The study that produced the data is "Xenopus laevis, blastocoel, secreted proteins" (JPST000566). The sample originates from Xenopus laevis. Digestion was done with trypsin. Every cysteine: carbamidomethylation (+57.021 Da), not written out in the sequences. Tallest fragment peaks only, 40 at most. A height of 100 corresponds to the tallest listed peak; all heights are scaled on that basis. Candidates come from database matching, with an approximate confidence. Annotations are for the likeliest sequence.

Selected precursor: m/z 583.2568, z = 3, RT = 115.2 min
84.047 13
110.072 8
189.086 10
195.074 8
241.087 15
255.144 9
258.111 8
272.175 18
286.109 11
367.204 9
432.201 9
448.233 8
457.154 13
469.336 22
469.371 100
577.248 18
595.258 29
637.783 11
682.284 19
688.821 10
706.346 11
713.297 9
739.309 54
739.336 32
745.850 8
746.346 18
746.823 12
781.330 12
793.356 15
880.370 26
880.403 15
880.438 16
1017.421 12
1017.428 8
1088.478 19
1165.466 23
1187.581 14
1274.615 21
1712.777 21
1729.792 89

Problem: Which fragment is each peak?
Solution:
y4 448.233
y6 706.346
y7 793.356
y8 880.403
y9 1017.428
y10 1088.478
y11 1187.581
y12 1274.615
y12²⁺ 637.783
y14²⁺ 745.850
b2 258.111
y8-NH3²⁺ 432.201
b2-NH3 241.087
b4-NH3 457.154
b7-H2O 713.297
precursor-H2O³⁺ 577.248
imm. E-H2O 84.047
imm. H 110.072

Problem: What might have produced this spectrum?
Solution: QEDTSVAHSSEEETAK [highly likely]

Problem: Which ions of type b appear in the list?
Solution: b2.